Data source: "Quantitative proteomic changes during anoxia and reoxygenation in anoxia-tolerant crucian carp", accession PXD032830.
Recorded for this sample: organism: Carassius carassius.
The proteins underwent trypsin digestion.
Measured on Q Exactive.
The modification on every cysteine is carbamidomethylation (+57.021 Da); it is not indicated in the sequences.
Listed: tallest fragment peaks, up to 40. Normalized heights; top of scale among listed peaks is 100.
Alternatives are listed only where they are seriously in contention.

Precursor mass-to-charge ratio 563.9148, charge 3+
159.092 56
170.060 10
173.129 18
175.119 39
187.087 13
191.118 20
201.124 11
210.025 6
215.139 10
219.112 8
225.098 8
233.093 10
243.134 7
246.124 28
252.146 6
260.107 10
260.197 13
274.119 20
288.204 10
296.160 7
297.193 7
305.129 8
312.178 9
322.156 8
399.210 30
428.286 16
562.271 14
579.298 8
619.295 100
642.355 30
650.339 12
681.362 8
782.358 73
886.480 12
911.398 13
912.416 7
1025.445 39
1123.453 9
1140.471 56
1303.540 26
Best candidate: ISWYDNEYGYSHR (confidence 99%)
Modifications: none
Monoisotopic mass: 1688.7219 Da
Error: +0.4 ppm
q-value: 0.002
Neutral mass: 1688.723 Da
Annotation:
159.092	W immonium
173.129	a2
175.119	y1
201.124	b2
225.098	int SH
246.124	int SW-28
274.119	int SW
312.178	y2
399.210	y3
562.271	y4
619.295	y5
782.358	y6
911.398	y7
1025.445	y8
1123.453	y9-17
1140.471	y9
1303.540	y10